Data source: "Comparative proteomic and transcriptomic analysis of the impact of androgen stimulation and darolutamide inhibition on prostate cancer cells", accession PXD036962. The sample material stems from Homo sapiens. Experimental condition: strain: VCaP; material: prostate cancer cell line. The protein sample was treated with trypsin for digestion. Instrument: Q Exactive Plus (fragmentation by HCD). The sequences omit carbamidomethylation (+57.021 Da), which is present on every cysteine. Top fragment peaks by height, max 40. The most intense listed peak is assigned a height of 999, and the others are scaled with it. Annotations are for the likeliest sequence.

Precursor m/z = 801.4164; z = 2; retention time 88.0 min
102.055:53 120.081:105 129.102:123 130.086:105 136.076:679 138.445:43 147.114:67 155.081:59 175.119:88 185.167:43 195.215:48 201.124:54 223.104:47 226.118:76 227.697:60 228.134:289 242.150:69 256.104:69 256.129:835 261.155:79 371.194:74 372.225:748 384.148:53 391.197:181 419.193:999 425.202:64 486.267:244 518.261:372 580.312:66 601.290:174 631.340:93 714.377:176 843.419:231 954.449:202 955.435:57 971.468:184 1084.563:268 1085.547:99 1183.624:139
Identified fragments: 147.114 (y(1)), 372.225 (y(4)), 486.267 (y(5)), 601.290 (y(6)), 714.377 (y(7)), 843.419 (y(8)), 971.468 (y(9)), 1084.563 (y(10)), 1183.624 (y(11)), 256.129 (b(2)), 419.193 (b(3)), 518.261 (b(4)), 631.340 (b(5)), 129.102 (y(1)-H2O), 130.086 (y(1)-NH3), 201.124 (y(2)-NH3), 954.449 (y(9)-NH3), 228.134 (a(2)), 391.197 (a(3)), 155.081 (internal PG), 226.118 (internal PGA), 242.150 (internal LQ), 371.194 (internal LQE), 384.148 (internal DNPG), 102.055 (Imm-E), 136.076 (Imm-Y)
Potential peptides:
* [Formyl]-NIYVLQELDNPGAK 0.90
Molecular formula: C71H112N18O24
Monoisotopic mass: 1600.8097 Da
Error: +5.3 ppm
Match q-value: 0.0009
Protein: X-ray repair cross-complementing protein 6 (XRCC6, P12956)
Taxon: Homo sapiens